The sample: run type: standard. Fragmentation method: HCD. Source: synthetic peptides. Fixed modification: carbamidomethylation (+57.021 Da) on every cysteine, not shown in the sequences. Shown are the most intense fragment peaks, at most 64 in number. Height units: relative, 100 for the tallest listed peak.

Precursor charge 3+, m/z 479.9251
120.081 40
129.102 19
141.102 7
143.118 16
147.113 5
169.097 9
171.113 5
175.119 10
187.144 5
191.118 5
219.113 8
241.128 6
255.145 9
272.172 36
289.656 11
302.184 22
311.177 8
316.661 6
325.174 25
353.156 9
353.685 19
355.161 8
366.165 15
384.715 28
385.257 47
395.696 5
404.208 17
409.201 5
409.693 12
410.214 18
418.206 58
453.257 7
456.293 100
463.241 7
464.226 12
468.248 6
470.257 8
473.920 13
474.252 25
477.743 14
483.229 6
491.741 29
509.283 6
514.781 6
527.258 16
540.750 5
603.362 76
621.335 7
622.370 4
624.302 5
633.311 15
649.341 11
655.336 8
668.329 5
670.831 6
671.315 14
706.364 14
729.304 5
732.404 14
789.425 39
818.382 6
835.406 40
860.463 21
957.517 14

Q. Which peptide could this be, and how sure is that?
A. KGSHAPAGEFALPR
Conf.: very high
Other possibilities: none close

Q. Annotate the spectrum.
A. imm(F) 120.081 | b2-NH3 169.097 | y1 175.119 | internal-FA-CO 191.118 | internal-FA 219.113 | b5(2+) 241.128 | b3-H2O 255.145 | y2 272.172 | b6(2+) 289.656 | y5(2+) 302.184 | b7-NH3(2+) 316.661 | b7(2+) 325.174 | internal-GSHA 353.156 | b8(2+) 353.685 | internal-PAGE 355.161 | y3 385.257 | b9-H2O(2+) 409.201 | b9-NH3(2+) 409.693 | b4 410.214 | b9(2+) 418.206 | y4 456.293 | b5-H2O 463.241 | b5-NH3 464.226 | y9-H2O(2+) 470.257 | prec-H2O(3+) 473.920 | prec-NH3(3+) 474.252 | b10-NH3(2+) 483.229 | b10(2+) 491.741 | y10(2+) 514.781 | b11(2+) 527.258 | y5 603.362 | b7 649.341 | y13(2+) 655.336 | b8 706.364 | y6 732.404 | y7 789.425 | b9-NH3 818.382 | b9 835.406 | y8 860.463 | y9 957.517

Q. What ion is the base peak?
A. At m/z 456.293: y4, corresponding to the last 4 residues (ALPR), charge 1+.

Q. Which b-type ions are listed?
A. b4, b5, b6, b7, b8, b9, b10 and b11.

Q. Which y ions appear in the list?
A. y1, y2, y3, y4, y5, y6, y7, y8, y9, y10 and y13.